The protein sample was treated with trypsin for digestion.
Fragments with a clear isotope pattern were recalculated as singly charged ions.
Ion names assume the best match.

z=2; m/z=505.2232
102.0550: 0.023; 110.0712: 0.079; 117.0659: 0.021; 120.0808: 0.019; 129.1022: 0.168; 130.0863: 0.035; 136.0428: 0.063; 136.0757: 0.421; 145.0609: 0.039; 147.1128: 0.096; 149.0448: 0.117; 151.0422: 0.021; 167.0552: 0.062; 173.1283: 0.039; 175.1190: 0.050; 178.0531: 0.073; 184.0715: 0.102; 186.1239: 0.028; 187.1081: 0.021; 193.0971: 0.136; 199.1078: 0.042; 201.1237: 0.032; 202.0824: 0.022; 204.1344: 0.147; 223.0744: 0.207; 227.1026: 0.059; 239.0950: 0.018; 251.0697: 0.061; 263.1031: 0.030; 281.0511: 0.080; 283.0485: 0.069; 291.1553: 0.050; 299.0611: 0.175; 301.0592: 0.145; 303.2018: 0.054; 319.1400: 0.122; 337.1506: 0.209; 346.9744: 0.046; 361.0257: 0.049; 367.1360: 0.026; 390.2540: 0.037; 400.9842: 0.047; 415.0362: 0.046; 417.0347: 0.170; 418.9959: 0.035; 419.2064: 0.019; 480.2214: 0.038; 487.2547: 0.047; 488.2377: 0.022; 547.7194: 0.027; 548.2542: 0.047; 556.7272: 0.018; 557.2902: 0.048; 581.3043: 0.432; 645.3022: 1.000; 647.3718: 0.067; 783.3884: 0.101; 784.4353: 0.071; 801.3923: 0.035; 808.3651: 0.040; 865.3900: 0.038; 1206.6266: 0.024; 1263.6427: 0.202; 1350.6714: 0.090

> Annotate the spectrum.
175.1190: y_1; 419.2064: y_3; 548.2542: y_4; 645.3022: y_5; 808.3651: y_6; 865.3900: y_7; 145.0609: b_2; 202.0824: b_3; 581.3043: y_5-CH4SO; 801.3923: y_7-CH4SO; 184.0715: b_3-H2O; 117.0659: a_2; 102.0550: immonium E; 136.0757: immonium Y

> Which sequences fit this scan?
{"GSGYPEM[+15.9949]PR": 0.99}